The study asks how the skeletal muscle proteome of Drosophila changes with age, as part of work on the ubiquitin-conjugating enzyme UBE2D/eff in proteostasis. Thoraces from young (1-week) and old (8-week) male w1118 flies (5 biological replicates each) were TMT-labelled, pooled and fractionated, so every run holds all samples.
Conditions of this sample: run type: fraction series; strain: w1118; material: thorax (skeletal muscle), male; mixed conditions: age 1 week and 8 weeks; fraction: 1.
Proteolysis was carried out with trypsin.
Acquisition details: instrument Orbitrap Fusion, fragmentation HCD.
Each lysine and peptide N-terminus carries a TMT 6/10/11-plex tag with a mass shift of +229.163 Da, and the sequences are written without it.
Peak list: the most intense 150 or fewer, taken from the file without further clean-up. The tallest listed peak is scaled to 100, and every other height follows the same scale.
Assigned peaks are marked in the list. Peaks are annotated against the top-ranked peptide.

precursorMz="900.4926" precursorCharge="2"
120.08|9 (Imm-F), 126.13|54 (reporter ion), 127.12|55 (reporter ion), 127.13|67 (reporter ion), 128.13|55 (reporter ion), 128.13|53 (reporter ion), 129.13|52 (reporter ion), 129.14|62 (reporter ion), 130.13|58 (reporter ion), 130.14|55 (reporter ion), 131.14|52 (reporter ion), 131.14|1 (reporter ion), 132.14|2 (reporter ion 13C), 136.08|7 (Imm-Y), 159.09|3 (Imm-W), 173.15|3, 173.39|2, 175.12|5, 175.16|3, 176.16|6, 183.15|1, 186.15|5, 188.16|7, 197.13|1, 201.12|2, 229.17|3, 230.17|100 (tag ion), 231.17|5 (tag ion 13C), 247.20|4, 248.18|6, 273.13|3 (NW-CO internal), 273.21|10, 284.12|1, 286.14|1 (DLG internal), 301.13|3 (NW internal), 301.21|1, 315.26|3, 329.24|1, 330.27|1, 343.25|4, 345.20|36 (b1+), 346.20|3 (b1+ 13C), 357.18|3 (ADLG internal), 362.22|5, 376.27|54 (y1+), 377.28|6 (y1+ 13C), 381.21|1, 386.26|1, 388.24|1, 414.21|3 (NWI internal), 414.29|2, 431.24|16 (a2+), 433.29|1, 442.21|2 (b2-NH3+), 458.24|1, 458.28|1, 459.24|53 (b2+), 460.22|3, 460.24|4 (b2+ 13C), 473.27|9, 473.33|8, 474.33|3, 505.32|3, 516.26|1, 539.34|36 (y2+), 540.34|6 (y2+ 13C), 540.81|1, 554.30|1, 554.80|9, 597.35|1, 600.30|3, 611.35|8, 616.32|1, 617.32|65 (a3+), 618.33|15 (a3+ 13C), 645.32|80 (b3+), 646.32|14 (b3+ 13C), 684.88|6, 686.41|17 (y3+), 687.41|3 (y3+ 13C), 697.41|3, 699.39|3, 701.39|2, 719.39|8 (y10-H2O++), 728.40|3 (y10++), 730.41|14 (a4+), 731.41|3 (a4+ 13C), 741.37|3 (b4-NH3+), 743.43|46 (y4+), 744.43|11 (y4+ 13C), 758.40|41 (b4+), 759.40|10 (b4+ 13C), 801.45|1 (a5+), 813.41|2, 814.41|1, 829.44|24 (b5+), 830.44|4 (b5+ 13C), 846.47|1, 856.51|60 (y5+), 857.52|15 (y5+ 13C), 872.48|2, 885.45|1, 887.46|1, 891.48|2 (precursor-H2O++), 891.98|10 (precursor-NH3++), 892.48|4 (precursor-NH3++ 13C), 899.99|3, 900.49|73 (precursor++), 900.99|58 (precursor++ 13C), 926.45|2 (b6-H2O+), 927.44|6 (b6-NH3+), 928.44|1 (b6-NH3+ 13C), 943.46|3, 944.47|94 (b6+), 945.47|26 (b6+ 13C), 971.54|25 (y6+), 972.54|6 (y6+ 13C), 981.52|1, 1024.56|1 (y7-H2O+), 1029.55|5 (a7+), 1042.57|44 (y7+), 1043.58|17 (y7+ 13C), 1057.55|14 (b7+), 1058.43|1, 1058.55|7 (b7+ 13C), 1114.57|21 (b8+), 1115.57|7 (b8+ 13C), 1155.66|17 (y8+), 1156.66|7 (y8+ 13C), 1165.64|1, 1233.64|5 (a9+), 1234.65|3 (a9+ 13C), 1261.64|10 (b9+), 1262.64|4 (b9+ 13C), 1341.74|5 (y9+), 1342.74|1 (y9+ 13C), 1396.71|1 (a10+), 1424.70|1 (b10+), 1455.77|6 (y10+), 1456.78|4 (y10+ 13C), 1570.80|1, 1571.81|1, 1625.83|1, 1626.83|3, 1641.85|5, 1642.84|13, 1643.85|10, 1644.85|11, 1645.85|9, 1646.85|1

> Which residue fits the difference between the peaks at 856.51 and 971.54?
The interval measures 115.03 and matches aspartate (D), residue mass 115.03.

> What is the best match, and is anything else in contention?
DNWIADLGFYK
Certainty: confident

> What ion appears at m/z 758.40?
m/z 758.40 is labelled b4+, which refers to the first 4 residues (DNWI), charge 1+.

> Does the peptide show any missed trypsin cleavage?
None were missed.

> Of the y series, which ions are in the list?
y1, y2, y3, y4, y5, y6, y7, y8, y9 and y10.